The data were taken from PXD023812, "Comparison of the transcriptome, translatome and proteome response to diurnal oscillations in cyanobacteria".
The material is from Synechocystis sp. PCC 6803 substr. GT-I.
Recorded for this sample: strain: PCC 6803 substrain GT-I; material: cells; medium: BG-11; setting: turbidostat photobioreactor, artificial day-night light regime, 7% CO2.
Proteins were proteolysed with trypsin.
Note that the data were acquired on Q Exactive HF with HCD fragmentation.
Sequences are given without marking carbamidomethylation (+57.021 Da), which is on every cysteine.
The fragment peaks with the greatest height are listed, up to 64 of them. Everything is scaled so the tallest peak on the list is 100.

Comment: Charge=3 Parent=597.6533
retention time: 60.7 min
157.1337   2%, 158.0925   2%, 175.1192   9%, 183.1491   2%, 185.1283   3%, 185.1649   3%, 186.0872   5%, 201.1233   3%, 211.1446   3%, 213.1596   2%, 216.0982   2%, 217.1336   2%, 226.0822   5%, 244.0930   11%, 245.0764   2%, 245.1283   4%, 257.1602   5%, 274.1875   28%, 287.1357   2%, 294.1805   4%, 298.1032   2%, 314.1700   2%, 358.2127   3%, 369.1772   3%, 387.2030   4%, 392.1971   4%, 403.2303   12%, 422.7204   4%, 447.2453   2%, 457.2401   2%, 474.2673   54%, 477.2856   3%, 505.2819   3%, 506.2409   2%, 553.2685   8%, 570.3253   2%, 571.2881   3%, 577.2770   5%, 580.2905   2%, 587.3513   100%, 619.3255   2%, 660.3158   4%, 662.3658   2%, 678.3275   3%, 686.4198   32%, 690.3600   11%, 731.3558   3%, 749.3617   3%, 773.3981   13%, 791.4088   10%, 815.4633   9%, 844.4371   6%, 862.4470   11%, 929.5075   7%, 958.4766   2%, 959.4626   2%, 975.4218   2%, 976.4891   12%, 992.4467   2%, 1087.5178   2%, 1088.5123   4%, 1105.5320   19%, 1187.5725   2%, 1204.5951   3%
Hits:
* LPFFGGATANEVLAEVR (confidence 99%)
Modifications: none; Monoisotopic mass: 1789.9363 Da; Mass error: +1.0 ppm; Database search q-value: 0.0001; Taxon: Synechocystis sp.; Neutral mass: 1789.938 Da; Order not shown by the fragments: L1-P2
Fragment assignments:
m/z 175.1192: y1
m/z 274.1875: y2
m/z 403.2303: y3
m/z 474.2673: y4
m/z 587.3513: y5
m/z 294.1805: y5 2+
m/z 686.4198: y6
m/z 815.4633: y7
m/z 929.5075: y8
m/z 211.1446: b2
m/z 358.2127: b3
m/z 505.2819: b4
m/z 619.3255: b6
m/z 690.3600: b7
m/z 791.4088: b8
m/z 862.4470: b9
m/z 976.4891: b10
m/z 1105.5320: b11
m/z 1204.5951: b12
m/z 158.0925: y1-NH3
m/z 257.1602: y2-NH3
m/z 457.2401: y4-NH3
m/z 570.3253: y5-NH3
m/z 773.3981: b8-H2O
m/z 844.4371: b9-H2O
m/z 958.4766: b10-H2O
m/z 959.4626: b10-NH3
m/z 1087.5178: b11-H2O
m/z 1088.5123: b11-NH3
m/z 1187.5725: b12-NH3
m/z 183.1491: a2
m/z 477.2856: a4
m/z 662.3658: a7
m/z 157.1337: internal-LA-CO
m/z 185.1283: internal-LA
m/z 185.1649: internal-VL-CO
m/z 186.0872: internal-AN
m/z 213.1596: internal-VL
m/z 216.0982: internal-NE-CO
m/z 217.1336: internal-PF-CO
m/z 226.0822: internal-NE-H2O
m/z 244.0930: internal-NE
m/z 245.1283: internal-PF
m/z 287.1357: internal-TAN
m/z 314.1700: internal-LAE
m/z 392.1971: internal-PFF
m/z 506.2409: internal-PFFGG
m/z 577.2770: internal-PFFGGA